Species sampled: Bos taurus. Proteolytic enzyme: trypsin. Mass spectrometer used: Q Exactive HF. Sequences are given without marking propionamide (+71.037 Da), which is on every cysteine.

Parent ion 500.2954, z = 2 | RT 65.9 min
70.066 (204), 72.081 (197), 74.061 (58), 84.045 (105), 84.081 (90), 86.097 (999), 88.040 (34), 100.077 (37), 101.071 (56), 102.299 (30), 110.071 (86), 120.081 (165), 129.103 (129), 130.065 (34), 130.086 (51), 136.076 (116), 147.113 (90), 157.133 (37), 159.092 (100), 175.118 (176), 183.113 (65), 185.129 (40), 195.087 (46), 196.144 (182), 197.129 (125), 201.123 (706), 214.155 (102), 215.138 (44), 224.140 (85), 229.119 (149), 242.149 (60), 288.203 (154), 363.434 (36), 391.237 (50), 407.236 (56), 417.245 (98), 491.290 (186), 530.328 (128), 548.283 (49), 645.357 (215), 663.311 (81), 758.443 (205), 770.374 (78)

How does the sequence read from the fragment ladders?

Neutral precursor mass: 998.576 Da, from m/z 500.2954 at charge 2+.

y ions: C-terminus first, starting mass water plus a proton (19.018):
y1 175.118: +156.100 = R
y2 288.203: +113.085 = L/I
y3 417.245: +129.042 = E
y4 530.328: +113.083 = L/I
y5 645.357: +115.029 = D
y6 758.443: +113.086 = L/I
Mass difference, last y ion to MH+: 241.14 = a mass that would fit L/I + Q

The steps fix (241.14 Da)LDLELR, where a mass stands for residues that they leave open. L is written for L/I.

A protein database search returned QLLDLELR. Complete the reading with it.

QL weighs 241.143, for the gap of 241.14.
Whole peptide: calculated 998.576 Da, measured 998.576.

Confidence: confident, 99%
Ions assigned: 84.045 Imm-E-H2O, 86.097 Imm-L/I, 88.040 Imm-D, 101.071 a1, 175.118 y1, 201.123 LD-CO internal, 214.155 a2, 224.140 b2-H2O, 229.119 LD internal, 242.149 b2, 288.203 y2, 417.245 y3, 491.290 precursor-H2O^2, 530.328 y4, 645.357 y5, 758.443 y6